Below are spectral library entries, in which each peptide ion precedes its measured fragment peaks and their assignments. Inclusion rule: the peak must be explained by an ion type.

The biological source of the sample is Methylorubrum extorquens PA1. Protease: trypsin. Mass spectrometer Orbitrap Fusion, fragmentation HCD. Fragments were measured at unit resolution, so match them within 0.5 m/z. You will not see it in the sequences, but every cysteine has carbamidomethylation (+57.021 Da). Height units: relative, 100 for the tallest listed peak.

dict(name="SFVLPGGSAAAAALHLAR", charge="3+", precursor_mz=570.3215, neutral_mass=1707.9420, peakList=[
    (120.17, 9, "imm F"),
    (175.15, 5, "y1"),
    (207.12, 25, "a2"),
    (235.05, 54, "b2"),
    (246.18, 2, "y2"),
    (334.16, 42, "b3"),
    (421.76, 29, "y14+++"),
    (496.32, 12, "y4"),
    (555.06, 9, "y12++"),
    (583.45, 12, "y13++"),
    (609.39, 8, "y5"),
    (623.08, 9, "y14-H2O++"),
    (632.07, 100, "y14++"),
    (680.39, 8, "y6"),
    (688.67, 18, "y15++"),
    (751.57, 11, "y7"),
    (822.61, 22, "y8"),
    (823.64, 8, "y8 M+1"),
    (893.60, 12, "y9"),
    (964.74, 9, "y10"),
    (965.62, 4, "y10 M+1"),
    (1165.77, 4, "y13"),
    (1166.69, 3, "y13 M+1")
])
Conf.: secure, 99%

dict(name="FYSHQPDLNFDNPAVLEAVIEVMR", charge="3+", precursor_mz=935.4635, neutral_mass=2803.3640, peakList=[
    (120.14, 20, "imm F"),
    (175.09, 13, "y1"),
    (405.30, 20, "y3"),
    (534.29, 32, "y4"),
    (647.33, 61, "y5"),
    (648.41, 23, "y5 M+1"),
    (731.07, 16, "b12-H2O++"),
    (746.46, 40, "y6"),
    (747.36, 24, "y6 M+1"),
    (788.65, 16, "b13++"),
    (817.58, 64, "y7"),
    (818.69, 31, "y7 M+1"),
    (946.59, 100, "y8"),
    (947.67, 37, "y8 M+1"),
    (965.73, 13, "y17++"),
    (1059.68, 71, "y9"),
    (1060.66, 36, "y9 M+1"),
    (1102.58, 14, "b9"),
    (1141.65, 12, "y10-NH3"),
    (1158.77, 26, "y10")
])
Conf.: secure, 99%

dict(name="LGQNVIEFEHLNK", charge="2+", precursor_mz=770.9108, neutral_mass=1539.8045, peakList=[
    (120.25, 8, "imm F"),
    (129.21, 26, "y1-H2O"),
    (171.09, 10, "b2"),
    (299.12, 9, "b3"),
    (413.30, 21, "b4"),
    (414.27, 8, "b4 M+1"),
    (484.30, 14, "a5"),
    (495.32, 18, "b5-NH3"),
    (511.30, 9, "y4"),
    (512.30, 34, "b5"),
    (640.48, 11, "y5"),
    (686.15, 12, "y11++"),
    (714.67, 14, "y12++"),
    (762.35, 52, "prec-H2O++"),
    (787.51, 31, "y6"),
    (916.59, 60, "y7"),
    (917.50, 14, "y7 M+1"),
    (1029.65, 100, "y8"),
    (1128.66, 19, "y9"),
    (1129.65, 8, "y9 M+1"),
    (1242.68, 21, "y10")
])
Conf.: secure, 99%

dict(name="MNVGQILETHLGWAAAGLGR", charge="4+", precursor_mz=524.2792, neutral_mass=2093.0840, peakList=[
    (157.13, 32, "y1-H2O"),
    (159.13, 16, "imm W"),
    (175.06, 17, "y1"),
    (232.14, 24, "y2"),
    (246.07, 37, "b2"),
    (317.15, 10, "a3"),
    (328.18, 10, "b3-NH3 or y3-NH3"),
    (345.16, 34, "y3 or b3"),
    (402.24, 100, "y4 or b4"),
    (473.23, 90, "y5"),
    (474.19, 24, "y5 M+1"),
    (530.23, 19, "b5"),
    (544.38, 40, "y6"),
    (554.87, 9, "y11++"),
    (615.35, 9, "y7"),
    (643.46, 19, "b6"),
    (669.88, 13, "y13++")
])
Conf.: secure, 99%

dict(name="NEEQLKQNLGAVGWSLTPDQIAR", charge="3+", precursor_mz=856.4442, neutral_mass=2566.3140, peakList=[
    (159.10, 30, "imm W"),
    (216.12, 9, "a2"),
    (244.07, 24, "b2"),
    (359.29, 7, "y3"),
    (373.19, 17, "b3"),
    (400.76, 8, "y7++"),
    (501.14, 15, "b4 or y9++"),
    (549.46, 15, "b9++"),
    (613.54, 51, "b11++"),
    (699.45, 100, "y6"),
    (700.45, 25, "y6 M+1"),
    (742.50, 7, "b6"),
    (784.50, 8, "b14++"),
    (792.44, 8, "y15++"),
    (800.60, 65, "y7"),
    (801.50, 39, "y7 M+1"),
    (913.64, 34, "y8 or y17++"),
    (977.89, 13, "y18++"),
    (1000.62, 50, "y9"),
    (1001.55, 19, "y9 M+1"),
    (1097.61, 9, "b9"),
    (1186.70, 16, "y10"),
    (1187.70, 6, "y10 M+1"),
    (1243.68, 26, "y11"),
    (1244.78, 14, "y11 M+1"),
    (1324.76, 9, "b12")
])
Conf.: secure, 99%